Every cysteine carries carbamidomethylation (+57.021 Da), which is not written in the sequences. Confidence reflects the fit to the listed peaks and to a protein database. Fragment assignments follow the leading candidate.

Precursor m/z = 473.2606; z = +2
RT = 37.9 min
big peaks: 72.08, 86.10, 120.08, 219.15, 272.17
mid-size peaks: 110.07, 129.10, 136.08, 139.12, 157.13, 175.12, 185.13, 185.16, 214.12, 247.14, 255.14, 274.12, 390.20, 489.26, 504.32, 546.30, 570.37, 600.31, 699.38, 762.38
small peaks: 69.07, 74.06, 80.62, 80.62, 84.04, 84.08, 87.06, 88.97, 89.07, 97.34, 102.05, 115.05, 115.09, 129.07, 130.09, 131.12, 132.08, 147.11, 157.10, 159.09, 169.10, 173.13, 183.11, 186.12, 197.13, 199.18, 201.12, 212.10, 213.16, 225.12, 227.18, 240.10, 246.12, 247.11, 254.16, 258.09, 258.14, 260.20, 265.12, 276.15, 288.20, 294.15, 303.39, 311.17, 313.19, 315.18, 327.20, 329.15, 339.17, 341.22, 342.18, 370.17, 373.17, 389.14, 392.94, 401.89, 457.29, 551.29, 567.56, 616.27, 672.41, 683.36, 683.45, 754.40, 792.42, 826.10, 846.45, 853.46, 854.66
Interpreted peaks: 175.12 = y1, 272.17 = y2, 600.31 = y6, 699.38 = y7, 846.45 = y8, 247.14 = b2, 254.16 = y2-H2O, 255.14 = y2-NH3, 370.17 = y3-NH3, 219.15 = a2, 87.06 = int(GG-CO), 115.05 = int(GG), 129.10 = int(VG-CO), 157.10 = int(VG), 214.12 = int(VGG), 313.19 = int(VGGV), 329.15 = int(GGVD), 72.08 = immonium V, 120.08 = immonium F
Proposed sequence: VFVGGVDPR (confidence 0.99)
Formula: C43H68N12O12 | Theoretical neutral mass: 944.5080 Da | Mass error: -1.4 ppm | Intensity explained: 53% | Backbone bonds with an ion: 5 of 8 | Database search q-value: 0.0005 | Protein match: Putative arginine/serine-rich splicing factor (G4VRU2) | Taxon: Schistosoma mansoni | Residues the ladder does not order: G4-D7

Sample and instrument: Organism: Schistosoma mansoni. The sample: material: esophageal fragment of adult worm; time: adult, 45 days after mouse infection. Digestion was done with trypsin. Run on Q Exactive HF.